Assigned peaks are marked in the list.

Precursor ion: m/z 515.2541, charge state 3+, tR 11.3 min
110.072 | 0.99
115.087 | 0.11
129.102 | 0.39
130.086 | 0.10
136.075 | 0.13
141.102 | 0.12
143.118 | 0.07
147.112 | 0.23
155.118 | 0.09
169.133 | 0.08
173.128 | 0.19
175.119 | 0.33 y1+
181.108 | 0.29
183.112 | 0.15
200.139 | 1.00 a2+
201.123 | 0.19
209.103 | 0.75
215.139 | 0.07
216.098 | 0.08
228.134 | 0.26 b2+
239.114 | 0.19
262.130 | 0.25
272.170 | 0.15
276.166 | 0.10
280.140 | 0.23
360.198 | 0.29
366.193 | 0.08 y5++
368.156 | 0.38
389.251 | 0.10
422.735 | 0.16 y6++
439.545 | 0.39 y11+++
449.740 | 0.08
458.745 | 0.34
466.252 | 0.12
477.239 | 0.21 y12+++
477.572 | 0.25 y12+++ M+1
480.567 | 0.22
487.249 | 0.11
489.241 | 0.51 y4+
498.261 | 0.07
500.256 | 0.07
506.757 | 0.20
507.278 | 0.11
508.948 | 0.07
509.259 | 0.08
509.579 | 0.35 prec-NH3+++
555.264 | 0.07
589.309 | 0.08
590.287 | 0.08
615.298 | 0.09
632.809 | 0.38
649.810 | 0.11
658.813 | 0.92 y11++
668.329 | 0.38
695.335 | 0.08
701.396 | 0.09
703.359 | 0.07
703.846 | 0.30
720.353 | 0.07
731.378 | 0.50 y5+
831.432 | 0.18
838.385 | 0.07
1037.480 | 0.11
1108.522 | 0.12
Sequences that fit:
* NIGQDGDIK[GG]QDAR (confidence 0.99)
PTMs: a diglycine remnant of ubiquitin on K9
Molecular formula: C61H102N22O25
Error: +1.2 ppm
Cleavages seen: 6 of 12
Order not fixed by the main ion series: G3-D7, Q10-A12

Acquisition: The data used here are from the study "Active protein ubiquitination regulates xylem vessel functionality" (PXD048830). Material from Arabidopsis thaliana was analysed. Sample details: material: seedling; treatment: dexamethasone (DEX); dose: 10 uM; time: 6 h; medium: Murashige and Skoog medium; extract: ubiquitin remnant (K-ε-GG) peptide immunoprecipitation. Cleavage enzyme: trypsin. For these measurements the instrument was Q Exactive Plus and fragmentation was done by HCD.